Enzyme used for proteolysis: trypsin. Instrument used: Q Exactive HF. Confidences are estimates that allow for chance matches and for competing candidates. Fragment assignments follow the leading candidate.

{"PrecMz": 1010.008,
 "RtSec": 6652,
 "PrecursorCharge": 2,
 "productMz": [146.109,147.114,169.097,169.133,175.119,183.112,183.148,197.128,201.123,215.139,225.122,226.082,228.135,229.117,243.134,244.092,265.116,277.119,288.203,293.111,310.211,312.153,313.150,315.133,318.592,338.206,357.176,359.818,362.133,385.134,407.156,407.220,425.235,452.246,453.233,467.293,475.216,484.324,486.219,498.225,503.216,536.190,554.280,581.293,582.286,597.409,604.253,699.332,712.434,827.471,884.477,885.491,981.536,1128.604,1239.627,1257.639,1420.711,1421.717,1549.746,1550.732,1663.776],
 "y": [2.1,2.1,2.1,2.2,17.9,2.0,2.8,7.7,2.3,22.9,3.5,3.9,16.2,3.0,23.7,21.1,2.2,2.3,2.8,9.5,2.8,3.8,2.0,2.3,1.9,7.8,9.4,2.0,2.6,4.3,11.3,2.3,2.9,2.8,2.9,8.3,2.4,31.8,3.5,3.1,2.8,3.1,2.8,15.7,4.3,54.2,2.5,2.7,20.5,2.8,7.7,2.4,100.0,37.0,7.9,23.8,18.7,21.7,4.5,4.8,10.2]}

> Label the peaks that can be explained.
y1 +R (175.12); y2 +I (288.20); y4 +PV (484.32); y5 +I (597.41); y6 +D (712.43); y8 +GD (884.48); y9 +P (981.54); y10 +F (1128.60); y11 +E (1257.64); y12 +Y (1420.71); y13 +E (1549.75); b2 +EL (243.13); y4-17 (467.29); y11-18 (1239.63); b2-18 (225.12); b3-18 (338.21); b4-18 (452.25); b4-17 (453.23); b5-18 (581.29); a2 (215.14); internal-PV-28 (169.13); internal-PV (197.13); internal-DI-28 (201.12); internal-NE-18 (226.08); internal-LN (228.14); internal-DI (229.12); internal-NE (244.09); internal-EY-28 (265.12); internal-EF (277.12); internal-EY (293.11); internal-IPV (310.21); internal-LNE (357.18); internal-PGDD (385.13); internal-NEY (407.16); internal-DIPV (425.24); internal-PGDDI (498.23); internal-NEYE (536.19); b5-18 M+1 (582.29); y8 M+1 (885.49); y12 M+1 (1421.72); y13 M+1 (1550.73)

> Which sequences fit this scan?
ELLNEYEFPGDDIPVIR - 99%

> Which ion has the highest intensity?
Identity of m/z 981.536: y9 - the last 9 residues (PGDDIPVIR), charge 1+.

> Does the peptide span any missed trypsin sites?
Count: 0.

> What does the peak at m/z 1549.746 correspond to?
m/z 1549.746 is y13: the last 13 residues (EYEFPGDDIPVIR), charge 1+.